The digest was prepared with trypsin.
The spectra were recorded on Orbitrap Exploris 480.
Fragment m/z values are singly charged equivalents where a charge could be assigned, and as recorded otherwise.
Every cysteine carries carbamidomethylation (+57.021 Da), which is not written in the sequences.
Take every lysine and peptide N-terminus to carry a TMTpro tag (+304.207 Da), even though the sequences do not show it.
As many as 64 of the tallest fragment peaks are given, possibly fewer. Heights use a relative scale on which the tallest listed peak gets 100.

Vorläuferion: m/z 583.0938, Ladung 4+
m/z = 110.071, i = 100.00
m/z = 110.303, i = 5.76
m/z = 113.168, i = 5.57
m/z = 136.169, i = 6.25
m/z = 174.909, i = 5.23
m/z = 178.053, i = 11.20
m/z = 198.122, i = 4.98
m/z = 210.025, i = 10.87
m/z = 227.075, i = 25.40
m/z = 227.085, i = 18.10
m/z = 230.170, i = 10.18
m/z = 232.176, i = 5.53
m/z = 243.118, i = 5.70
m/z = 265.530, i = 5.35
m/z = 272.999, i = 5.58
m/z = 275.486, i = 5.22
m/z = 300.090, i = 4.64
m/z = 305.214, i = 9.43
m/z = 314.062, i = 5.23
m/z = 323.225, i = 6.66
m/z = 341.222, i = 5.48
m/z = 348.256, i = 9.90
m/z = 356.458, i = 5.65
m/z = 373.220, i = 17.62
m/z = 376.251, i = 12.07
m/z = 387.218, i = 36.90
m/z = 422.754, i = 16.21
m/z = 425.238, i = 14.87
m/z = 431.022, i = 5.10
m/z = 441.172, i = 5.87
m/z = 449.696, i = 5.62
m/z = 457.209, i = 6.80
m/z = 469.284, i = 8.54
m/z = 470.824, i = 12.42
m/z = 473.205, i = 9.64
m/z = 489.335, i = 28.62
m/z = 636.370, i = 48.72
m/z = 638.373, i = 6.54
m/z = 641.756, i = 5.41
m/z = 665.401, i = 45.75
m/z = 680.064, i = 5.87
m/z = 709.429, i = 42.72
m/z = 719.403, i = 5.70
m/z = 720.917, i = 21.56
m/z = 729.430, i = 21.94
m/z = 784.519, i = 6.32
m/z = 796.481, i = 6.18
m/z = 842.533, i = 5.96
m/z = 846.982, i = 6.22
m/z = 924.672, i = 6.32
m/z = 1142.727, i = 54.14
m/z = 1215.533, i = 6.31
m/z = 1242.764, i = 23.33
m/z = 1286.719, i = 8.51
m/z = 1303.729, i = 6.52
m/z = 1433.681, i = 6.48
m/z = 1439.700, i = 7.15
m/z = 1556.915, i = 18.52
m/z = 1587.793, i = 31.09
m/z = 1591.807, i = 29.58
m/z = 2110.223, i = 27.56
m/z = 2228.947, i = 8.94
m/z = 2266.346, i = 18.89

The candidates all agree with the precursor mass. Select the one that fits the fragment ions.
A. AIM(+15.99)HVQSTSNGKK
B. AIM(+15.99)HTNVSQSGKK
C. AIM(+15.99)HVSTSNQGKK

Option A, AIM(+15.99)HVQSTSNGKK. The matched b and y ions number 9 for A, 7 for B and 7 for C.

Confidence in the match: very strong, 99%
Matched peaks:
ion	m/z
y3^2+	470.824
y6	1242.764
y7^2+	665.401
y8^2+	729.430
y9	1556.915
b1	376.251
b2	489.335
b3	636.370
b4^2+	387.218
y8-17^2+	720.917
b4-64	709.429
a1	348.256
imm H	110.071
whole tag	305.214